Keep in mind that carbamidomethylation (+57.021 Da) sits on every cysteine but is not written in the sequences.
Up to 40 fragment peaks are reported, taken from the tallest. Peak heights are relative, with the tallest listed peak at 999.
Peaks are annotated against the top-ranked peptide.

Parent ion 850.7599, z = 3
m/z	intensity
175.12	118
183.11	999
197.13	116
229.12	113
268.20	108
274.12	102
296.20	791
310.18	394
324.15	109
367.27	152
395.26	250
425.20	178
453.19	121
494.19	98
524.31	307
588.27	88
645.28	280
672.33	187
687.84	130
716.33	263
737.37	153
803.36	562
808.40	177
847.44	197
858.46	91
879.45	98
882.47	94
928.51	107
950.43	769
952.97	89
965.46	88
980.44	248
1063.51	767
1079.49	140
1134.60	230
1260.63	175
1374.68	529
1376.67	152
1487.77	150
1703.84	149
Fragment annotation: 310.18 y2, 425.20 y3, 588.27 y4, 645.28 y5, 716.33 y6, 803.36 y7, 950.43 y8, 1063.51 y9, 1703.84 y15, 183.11 b2, 296.20 b3, 395.26 b4, 524.31 b5, 847.44 b7, 1260.63 b11, 1374.68 b12, 687.84 b12^2, 1487.77 b13, 268.20 a3, 367.27 a4, 229.12 internal-VE, 324.15 internal-WH, 453.19 internal-EWH
Candidate: (+26.02)-VGLVEWHPTTNNILFSAGYDYK - fairly high, 85%
Modifications: an acetaldehyde adduct on the N-terminus
Explained intensity: 77%
Bond coverage: 15 of 21
Order taken from the database: V1-G2, W6-H7, P8-N11, Y21-K22

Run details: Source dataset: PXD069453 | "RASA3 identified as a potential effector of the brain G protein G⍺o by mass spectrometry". The sample originates from Mus musculus. Sample conditions: material: whole brain lysate immunoprecipitate; treatment: control IgG IP; extract: gel plug in-gel tryptic digest. The proteins were cleaved with trypsin. The mass spectrometer used for acquisition was Q Exactive Plus.